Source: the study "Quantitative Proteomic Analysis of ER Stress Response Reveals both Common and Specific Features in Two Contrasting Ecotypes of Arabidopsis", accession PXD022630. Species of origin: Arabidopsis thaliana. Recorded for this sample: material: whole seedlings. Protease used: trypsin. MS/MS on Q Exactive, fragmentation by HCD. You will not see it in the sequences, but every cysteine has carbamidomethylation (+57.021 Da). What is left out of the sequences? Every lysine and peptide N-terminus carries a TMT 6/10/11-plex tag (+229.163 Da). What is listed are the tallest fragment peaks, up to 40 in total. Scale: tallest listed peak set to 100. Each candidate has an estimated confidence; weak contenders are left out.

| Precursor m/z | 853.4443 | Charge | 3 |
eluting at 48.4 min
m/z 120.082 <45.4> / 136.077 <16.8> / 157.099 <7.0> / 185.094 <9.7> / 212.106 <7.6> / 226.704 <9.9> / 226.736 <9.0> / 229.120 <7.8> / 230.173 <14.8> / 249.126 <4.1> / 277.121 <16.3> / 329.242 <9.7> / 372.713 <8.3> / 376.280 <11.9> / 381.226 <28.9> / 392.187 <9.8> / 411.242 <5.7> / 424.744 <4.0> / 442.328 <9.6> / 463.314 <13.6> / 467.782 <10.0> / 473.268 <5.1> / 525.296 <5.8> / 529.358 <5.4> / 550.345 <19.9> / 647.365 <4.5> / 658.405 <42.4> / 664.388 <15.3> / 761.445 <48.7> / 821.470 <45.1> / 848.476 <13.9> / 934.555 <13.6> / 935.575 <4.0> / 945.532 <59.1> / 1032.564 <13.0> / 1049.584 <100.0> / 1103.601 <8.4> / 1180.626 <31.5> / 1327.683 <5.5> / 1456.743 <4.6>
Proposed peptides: unknown
Measured neutral mass: 2557.311 Da